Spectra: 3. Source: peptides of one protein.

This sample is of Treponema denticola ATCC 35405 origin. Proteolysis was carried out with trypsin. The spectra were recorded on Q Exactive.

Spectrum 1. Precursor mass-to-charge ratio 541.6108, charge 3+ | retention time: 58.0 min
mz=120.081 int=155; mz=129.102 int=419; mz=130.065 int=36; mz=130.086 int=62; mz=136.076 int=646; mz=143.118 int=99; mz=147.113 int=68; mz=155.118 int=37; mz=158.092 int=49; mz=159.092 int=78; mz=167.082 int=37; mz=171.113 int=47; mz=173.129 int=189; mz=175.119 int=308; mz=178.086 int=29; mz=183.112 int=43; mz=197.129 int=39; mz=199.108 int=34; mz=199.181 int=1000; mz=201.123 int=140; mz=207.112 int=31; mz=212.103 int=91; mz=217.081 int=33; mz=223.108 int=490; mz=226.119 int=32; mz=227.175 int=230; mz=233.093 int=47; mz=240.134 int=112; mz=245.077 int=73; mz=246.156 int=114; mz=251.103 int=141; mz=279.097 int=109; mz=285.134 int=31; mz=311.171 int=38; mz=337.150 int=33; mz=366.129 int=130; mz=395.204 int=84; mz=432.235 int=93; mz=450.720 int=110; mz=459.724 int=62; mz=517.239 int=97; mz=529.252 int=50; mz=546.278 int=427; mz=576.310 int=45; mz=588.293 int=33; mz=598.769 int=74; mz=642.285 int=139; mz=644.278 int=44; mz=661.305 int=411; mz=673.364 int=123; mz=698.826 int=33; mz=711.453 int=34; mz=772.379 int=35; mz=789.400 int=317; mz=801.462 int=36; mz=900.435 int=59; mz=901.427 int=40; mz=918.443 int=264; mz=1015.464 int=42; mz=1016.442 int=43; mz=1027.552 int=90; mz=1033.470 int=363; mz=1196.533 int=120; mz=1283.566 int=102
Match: LILSYDEKDNWAR [99%]
Fragment annotation: immonium Y 136.076, y1-NH3 158.092, immonium W 159.092, int(LS-CO) 173.129, y1 175.119, int(LS-H2O) 183.112, a2 199.181, int(LS) 201.123, int(DE-CO) 217.081, int(SY-CO) 223.108, b2 227.175, int(SY-H2O) 233.093, int(DE) 245.077, y2 246.156, int(SY) 251.103, int(YD) 279.097, int(SYD) 366.129, y6^2 395.204, y3 432.235, y7-H2O^2 450.720, y7^2 459.724, y8^2 517.239, y4-NH3 529.252, y4 546.278, y9^2 598.769, y10^2 642.285, y5-NH3 644.278, y5 661.305, y11^2 698.826, y6-NH3 772.379, y6 789.400, y7-H2O 900.435, y7 918.443, y8-H2O 1015.464, y8-NH3 1016.442, y8 1033.470, y9 1196.533, y10 1283.566

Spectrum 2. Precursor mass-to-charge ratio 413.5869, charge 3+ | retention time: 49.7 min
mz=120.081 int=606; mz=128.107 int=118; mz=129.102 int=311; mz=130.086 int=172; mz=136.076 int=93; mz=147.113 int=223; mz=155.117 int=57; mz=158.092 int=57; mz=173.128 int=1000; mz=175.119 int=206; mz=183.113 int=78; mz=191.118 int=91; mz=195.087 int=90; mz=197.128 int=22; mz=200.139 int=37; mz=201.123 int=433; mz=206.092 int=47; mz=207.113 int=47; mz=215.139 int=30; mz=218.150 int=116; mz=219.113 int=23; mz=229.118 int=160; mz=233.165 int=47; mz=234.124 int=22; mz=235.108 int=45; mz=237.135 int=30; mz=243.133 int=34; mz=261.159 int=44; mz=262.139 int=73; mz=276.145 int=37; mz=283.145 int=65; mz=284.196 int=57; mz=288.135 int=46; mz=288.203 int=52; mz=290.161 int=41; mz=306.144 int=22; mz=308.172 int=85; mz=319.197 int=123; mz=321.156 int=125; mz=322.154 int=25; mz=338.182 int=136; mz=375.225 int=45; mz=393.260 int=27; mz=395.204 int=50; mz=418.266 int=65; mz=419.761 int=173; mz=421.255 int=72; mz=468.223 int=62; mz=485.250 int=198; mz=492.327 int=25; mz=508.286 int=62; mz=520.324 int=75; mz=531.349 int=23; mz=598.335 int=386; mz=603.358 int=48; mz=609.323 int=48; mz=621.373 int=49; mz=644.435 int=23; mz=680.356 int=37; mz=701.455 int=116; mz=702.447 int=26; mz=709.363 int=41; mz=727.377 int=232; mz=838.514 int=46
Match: TVTVHGLIVTAK [99%]
Fragment annotation: y1-H2O 129.102, y1-NH3 130.086, y1 147.113, a2 173.128, b2-H2O 183.113, y2-H2O 200.139, b2 201.123, y2 218.150, int(GLI) 284.196, int(HGL) 308.172, y3 319.197, int(TVH) 338.182, int(TVHG) 395.204, y4 418.266, y8^2 419.761, int(HGLI) 421.255, y5 531.349, y6 644.435, y7 701.455, y8 838.514

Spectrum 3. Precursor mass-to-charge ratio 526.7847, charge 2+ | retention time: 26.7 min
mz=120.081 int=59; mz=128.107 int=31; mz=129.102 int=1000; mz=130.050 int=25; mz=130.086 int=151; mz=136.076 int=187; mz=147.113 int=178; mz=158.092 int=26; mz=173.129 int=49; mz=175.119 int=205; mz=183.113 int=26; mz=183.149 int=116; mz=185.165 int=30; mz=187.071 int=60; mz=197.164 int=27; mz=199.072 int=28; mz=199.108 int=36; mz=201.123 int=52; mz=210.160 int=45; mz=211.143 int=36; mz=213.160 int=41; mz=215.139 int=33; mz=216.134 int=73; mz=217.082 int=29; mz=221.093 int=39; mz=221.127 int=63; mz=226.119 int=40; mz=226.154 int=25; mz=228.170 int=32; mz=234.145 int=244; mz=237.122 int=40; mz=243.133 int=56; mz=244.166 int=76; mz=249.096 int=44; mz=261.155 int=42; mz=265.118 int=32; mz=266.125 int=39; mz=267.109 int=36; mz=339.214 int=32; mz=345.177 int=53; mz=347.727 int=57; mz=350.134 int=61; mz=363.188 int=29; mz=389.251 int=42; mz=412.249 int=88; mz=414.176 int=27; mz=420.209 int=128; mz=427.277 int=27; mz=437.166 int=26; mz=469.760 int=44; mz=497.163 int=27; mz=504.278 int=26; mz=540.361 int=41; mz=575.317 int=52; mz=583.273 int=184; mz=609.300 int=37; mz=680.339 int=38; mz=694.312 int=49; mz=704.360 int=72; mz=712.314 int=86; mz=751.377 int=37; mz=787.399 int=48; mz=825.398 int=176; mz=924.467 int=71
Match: KVLEYGESK [99%]
Fragment annotation: y1-H2O 129.102, y1-NH3 130.086, immonium Y 136.076, y1 147.113, b2-H2O 210.160, b2-NH3 211.143, y2-H2O 216.134, b2 228.170, y2 234.145, y3-H2O 345.177, int(EYG) 350.134, y3 363.188, y4 420.209, int(YGES) 437.166, y5 583.273, y6 712.314, y7 825.398, y8 924.467

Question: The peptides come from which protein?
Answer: Transcription elongation factor GreA (greA, Q73J81).

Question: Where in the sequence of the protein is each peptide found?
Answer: KVLEYGESK (107-115), LILSYDEKDNWAR (247-259), TVTVHGLIVTAK (739-750).

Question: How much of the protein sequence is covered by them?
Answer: The protein has 901 residues and they cover 34 of them (4%).